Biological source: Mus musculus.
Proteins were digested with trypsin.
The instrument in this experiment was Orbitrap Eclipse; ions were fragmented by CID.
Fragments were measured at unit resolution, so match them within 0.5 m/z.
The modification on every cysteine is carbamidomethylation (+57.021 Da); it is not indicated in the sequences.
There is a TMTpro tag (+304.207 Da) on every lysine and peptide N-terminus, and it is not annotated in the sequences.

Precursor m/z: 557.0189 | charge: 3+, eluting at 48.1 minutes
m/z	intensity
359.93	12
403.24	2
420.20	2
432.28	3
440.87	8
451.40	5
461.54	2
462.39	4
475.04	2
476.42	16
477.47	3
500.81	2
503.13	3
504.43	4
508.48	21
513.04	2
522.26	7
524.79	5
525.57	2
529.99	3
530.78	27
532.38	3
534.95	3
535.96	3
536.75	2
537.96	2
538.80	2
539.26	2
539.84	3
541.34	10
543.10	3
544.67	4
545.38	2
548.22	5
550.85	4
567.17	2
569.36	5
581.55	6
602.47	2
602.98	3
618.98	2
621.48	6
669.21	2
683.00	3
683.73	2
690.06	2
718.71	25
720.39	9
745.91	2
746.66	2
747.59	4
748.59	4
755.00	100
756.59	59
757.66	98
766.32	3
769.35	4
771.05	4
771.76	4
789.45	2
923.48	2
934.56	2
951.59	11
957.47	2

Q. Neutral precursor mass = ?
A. 1668.035 Da, found by subtracting 1.00728 from the m/z and multiplying the difference by 3.

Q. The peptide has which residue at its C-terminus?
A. K (lysine).

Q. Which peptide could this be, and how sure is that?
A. RAPPGPAPLGK
Certainty: 99%

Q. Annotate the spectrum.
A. 359.93 y4++, 440.87 b6++, 451.40 y1, 476.42 b7++, 504.43 a2, 508.48 y2, 532.38 b2, 581.55 b9++, 621.48 y3, 718.71 y4, 951.59 b7

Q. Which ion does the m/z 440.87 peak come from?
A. Identity of m/z 440.87: b6++ - the first 6 residues (RAPPGP), charge 2+.

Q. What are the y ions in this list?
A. y1, y2, y3 and y4.

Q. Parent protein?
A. Protein MGARP (Mgarp, Q8VI64), residues 16 to 26.

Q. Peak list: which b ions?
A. b2, b6, b7 and b9.